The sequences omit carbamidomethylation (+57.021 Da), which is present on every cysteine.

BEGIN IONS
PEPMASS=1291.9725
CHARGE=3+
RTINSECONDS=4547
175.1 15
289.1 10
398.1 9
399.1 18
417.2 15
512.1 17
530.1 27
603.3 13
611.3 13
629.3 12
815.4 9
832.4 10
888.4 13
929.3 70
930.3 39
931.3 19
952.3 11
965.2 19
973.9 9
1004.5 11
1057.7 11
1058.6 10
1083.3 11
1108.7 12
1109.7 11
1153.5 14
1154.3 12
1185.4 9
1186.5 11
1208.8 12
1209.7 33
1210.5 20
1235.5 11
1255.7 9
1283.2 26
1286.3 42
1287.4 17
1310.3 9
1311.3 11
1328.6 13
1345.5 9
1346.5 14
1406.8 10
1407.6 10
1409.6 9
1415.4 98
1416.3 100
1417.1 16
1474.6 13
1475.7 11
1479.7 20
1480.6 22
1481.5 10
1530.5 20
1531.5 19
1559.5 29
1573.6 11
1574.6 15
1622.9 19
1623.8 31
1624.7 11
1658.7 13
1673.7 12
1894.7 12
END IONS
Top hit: ETADLVWTKPLSDGGSPILGYVVECQ[Deamidated]KPGTAQWNR
ID confidence: 80%
Peak identities: 175.1 (y1), 289.1 (y2), 399.1 (b4-H2O), 417.2 (b4 or y7^2+), 512.1 (b5-H2O), 530.1 (b5), 603.3 (y4), 629.3 (b6), 815.4 (b7), 832.4 (y7), 929.3 (y8), 930.3 (y8 isotope), 1153.5 (y31^3+), 1186.5 (y10), 1209.7 (y22^2+), 1255.7 (b24-H2O^2+), 1310.3 (y24^2+), 1328.6 (y11-H2O), 1346.5 (y11), 1406.8 (y26-H2O^2+), 1409.6 (b26^2+), 1415.4 (y26^2+), 1479.7 (y27^2+), 1530.5 (y28^2+), 1574.6 (y13), 1673.7 (y14)

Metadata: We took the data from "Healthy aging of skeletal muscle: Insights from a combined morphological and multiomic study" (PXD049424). Organism(s): Homo sapiens. The sample: material: skeletal muscle biopsy; clinical group: healthy (no neuromuscular disorder); extract: whole tissue protein lysate, tryptic digest. Digestion of the proteins employed trypsin. Spectra from Orbitrap Fusion Lumos, fragmentation method HCD. MS2 resolution: low (0.5 m/z tolerance).